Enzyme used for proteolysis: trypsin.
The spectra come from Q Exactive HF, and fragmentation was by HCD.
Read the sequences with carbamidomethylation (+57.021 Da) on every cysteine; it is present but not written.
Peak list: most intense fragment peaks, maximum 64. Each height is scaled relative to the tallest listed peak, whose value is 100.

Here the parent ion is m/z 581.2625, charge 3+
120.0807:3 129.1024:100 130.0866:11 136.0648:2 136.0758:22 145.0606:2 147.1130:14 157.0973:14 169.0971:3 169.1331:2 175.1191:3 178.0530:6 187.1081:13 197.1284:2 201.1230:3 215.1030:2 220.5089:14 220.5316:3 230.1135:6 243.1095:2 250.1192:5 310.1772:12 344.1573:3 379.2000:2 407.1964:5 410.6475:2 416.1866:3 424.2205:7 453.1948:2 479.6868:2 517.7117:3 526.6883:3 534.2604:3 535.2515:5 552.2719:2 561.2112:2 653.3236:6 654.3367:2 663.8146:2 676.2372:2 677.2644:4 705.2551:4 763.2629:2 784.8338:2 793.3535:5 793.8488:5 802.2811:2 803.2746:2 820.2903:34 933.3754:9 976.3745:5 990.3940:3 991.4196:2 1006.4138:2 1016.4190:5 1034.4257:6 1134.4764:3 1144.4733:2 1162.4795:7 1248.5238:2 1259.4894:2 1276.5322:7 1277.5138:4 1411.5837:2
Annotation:
* 147.1130 = y1
* 310.1772 = y2
* 424.2205 = y3
* 552.2719 = y4
* 653.3236 = y5
* 663.8146 = y10 2+
* 793.3535 = y13 2+
* 157.0973 = b2
* 976.3745 = b9
* 130.0866 = y1-NH3
* 407.1964 = y3-NH3
* 535.2515 = y4-NH3
* 784.8338 = y13-NH3 2+
* 479.6868 = b9-H2O 2+
* 129.1024 = a2
* 145.0606 = int. GS
* 230.1135 = int. TQ
* 243.1095 = int. QN
* 344.1573 = int. TQN
* 416.1866 = int. GSDR
* 561.2112 = int. DRCE
* 136.0758 = immonium Y
* 793.8488 = y13 2+ M+1
Likeliest peptide: GVGSDRCEDITQNYK
Confidence in the match: 99%
Close rivals: none close
Mods: only the fixed ones
Elemental formula: C70H112N22O28S
Monoisotopic mass: 1740.7737 Da
Mass error: -4.6 ppm
Bond coverage: 8 of 14
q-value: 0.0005
Order taken from the database: G1-V2, G3-D5, R6-D9